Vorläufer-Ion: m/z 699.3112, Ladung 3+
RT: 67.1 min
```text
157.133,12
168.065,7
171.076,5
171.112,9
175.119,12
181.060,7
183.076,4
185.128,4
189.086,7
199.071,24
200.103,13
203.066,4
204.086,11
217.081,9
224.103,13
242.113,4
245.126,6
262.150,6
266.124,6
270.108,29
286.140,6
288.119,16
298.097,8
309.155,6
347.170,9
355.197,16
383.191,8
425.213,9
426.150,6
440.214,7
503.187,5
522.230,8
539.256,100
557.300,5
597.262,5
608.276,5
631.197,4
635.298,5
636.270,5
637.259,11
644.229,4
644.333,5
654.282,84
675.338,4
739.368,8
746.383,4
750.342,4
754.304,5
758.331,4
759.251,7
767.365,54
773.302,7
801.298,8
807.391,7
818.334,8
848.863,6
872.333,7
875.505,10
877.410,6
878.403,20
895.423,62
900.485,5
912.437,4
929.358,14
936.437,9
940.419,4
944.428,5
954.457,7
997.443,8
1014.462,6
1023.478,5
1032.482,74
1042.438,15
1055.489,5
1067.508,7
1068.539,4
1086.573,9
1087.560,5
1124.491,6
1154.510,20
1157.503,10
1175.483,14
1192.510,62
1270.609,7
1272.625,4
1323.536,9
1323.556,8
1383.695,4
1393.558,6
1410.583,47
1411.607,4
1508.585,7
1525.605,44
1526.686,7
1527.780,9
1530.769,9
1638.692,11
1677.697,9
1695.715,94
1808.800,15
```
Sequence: ESAIGIDSMC[+57.0215]HQLN[+0.9840]NYSR - confident
Mods: carbamidomethylation on C10 and deamidation on N14
Error: +0.9 ppm
Backbone bonds with an ion: 16 of 17
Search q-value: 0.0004
From protein: Tektin (g.23911, A0A1B6GN08)
Residues whose order the peaks leave open: E1-S2
Peak assignments:
175.119: y1
262.150: y2
425.213: y3
539.256: y4
654.282: y5
767.365: y6
895.423: y7
1032.482: y8
1192.510: y9
1323.556: y10
1410.583: y11
1525.605: y12
1638.692: y13
1695.715: y14
1808.800: y15
940.419: y16²⁺
217.081: b2
288.119: b3
245.126: y2-NH3
522.230: y4-NH3
636.270: y5-H2O
637.259: y5-NH3
750.342: y6-NH3
877.410: y7-H2O
878.403: y7-NH3
1014.462: y8-H2O
1175.483: y9-NH3
1393.558: y11-NH3
1508.585: y12-NH3
754.304: y12-H2O²⁺
1677.697: y14-H2O
199.071: b2-H2O
270.108: b3-H2O
383.191: b4-H2O
440.214: b5-H2O
189.086: a2
157.133: internal AI-CO
171.112: internal IG
185.128: internal AI
203.066: internal DS
266.124: internal HQ
286.140: internal GID
298.097: internal C[+57.0215]H

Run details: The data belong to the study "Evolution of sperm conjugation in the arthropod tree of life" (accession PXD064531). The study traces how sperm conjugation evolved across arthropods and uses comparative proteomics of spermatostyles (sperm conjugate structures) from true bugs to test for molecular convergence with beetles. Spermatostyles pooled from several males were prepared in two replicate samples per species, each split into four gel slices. The sample: organism: Cuerna striata; material: spermatostyles (pooled from several males); extract: SDS-PAGE gel slice, in-gel tryptic digest; fraction: gel slice 3. The digest was prepared with trypsin. Acquisition instrument: Orbitrap Fusion Lumos.